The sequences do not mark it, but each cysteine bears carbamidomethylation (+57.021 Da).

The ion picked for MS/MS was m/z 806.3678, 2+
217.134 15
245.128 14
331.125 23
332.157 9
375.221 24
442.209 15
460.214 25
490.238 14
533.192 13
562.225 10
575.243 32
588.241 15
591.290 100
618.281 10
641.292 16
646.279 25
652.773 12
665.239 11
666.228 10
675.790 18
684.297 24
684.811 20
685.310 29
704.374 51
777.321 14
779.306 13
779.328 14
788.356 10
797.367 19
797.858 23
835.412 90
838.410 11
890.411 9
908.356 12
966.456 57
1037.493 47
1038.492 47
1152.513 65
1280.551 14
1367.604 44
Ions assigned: 217.134 (a2), 245.128 (b2), 332.157 (b3), 375.221 (y3), 442.209 (b4-H2O), 460.214 (b4), 490.238 (y4), 575.243 (b5), 591.290 (y5), 618.281 (a6), 646.279 (b6), 675.790 (y12-NH3++), 684.297 (y12++), 704.374 (y6), 777.321 (b7), 797.367 (prec-H2O++), 797.858 (prec-NH3++), 835.412 (y7), 908.356 (b8), 966.456 (y8), 1037.493 (y9), 1038.492 (y9 13C), 1152.513 (y10), 1367.604 (y12)
First choice: IMSQDAMMITDEVK - very strong
Share of listed intensity explained: 77% | Bonds covered: 10 of 13 | Precursor neutral mass: 1610.721 Da

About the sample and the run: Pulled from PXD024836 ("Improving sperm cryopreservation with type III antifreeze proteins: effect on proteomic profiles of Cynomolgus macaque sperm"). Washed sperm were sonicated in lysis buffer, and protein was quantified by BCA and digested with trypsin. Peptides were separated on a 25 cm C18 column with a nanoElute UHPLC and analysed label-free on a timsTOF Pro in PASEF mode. The sample: organism: Macaca fascicularis; material: sperm. Protein cleavage by trypsin. Data acquired on timsTOF Pro.